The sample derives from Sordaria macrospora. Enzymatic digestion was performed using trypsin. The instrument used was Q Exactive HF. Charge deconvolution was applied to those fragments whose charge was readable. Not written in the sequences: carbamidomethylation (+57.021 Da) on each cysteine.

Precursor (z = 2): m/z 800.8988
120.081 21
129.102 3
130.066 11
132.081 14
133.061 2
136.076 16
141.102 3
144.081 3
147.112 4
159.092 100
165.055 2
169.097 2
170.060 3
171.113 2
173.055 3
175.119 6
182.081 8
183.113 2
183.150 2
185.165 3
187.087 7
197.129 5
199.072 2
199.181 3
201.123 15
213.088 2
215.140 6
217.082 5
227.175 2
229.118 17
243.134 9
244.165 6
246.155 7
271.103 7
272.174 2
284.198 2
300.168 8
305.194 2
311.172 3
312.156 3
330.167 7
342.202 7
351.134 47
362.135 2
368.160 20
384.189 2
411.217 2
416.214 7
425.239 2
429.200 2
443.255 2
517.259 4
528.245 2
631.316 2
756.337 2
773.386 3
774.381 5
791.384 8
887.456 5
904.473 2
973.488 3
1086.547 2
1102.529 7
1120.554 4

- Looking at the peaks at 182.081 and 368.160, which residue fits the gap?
  The separation is 186.079, consistent with tryptophan (W) at residue mass 186.079.

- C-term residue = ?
  That is tyrosine (Y).

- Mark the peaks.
  159.092 (imm. W), 120.081 (imm. F), 368.160 (y2+), 229.118 (b2+), 136.076 (imm. Y), 201.123 (a2+), 243.134 (int EL), 300.168 (int LW), 182.081 (y1+), 791.384 (b7+), 342.202 (b3+), 1102.529 (b10-H2O+), 330.167 (int LSE), 416.214 (int LTNS), 215.140 (int LT), 217.082 (int SE), 887.456 (b8-NH3+), 197.129 (int LT-H2O), 1120.554 (b10+), 973.488 (b9-H2O+), 773.386 (b7-H2O+), 312.156 (int LSE-H2O), 425.239 (b4-H2O+), 272.174 (int LW-CO), 904.473 (b8+), 199.072 (int SE-H2O), 443.255 (b4+)

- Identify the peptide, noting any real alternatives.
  {"VELTNSFLSELWY": 0.99}

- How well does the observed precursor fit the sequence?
  Compared with the calculated m/z (800.8983), the error amounts to +0.6 ppm.